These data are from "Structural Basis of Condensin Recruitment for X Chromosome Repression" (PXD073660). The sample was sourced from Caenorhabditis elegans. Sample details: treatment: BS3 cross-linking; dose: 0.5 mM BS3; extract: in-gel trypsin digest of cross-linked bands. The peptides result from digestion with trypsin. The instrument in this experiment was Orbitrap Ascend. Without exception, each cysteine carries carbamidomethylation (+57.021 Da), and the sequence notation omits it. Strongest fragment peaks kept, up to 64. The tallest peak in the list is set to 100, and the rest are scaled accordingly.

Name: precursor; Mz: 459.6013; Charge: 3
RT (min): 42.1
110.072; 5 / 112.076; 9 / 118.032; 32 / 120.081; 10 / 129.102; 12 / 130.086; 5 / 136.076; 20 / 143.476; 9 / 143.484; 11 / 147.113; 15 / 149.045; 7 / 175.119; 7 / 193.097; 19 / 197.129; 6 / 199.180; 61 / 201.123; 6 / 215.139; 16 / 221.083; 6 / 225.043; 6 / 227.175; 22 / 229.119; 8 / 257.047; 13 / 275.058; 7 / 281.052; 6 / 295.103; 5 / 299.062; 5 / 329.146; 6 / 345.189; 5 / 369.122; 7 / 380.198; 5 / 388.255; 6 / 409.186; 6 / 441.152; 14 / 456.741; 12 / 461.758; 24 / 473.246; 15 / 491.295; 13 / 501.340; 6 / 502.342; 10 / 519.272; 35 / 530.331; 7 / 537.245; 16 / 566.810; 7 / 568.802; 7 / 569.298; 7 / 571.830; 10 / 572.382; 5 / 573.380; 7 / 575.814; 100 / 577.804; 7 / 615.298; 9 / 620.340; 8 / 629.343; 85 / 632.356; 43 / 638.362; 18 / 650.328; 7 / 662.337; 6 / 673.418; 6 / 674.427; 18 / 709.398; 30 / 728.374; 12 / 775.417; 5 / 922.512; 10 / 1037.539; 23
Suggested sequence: ILIDGK[+27.9949]AFTSRK, probable, 85%
Monoisotopic mass: 1375.7823 Da | Matched intensity: 48% | Bonds covered: 8 of 11 | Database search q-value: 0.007 | Protein: Mitotic chromosome and X-chromosome-associated protein mix-1 (mix-1, Q09591) | Residues: 569-580 | Species: Caenorhabditis elegans | Residues whose order the peaks leave open: G5-K6, T9-R11
Fragment annotation: imm(F) 120.081; y1-H2O 129.102; y1-NH3 130.086; y1 147.113; a2 199.180; internal ID-CO 201.123; b2 227.175; internal ID 229.119; internal DGK[+27.9949] 329.146; internal TSR 345.189; y8^2 461.758; y4 491.295; y9^2 519.272; y10-H2O^2 566.810; y10^2 575.814; y11^2 632.356; y5 638.362; y6 709.398; y8 922.512; y9 1037.539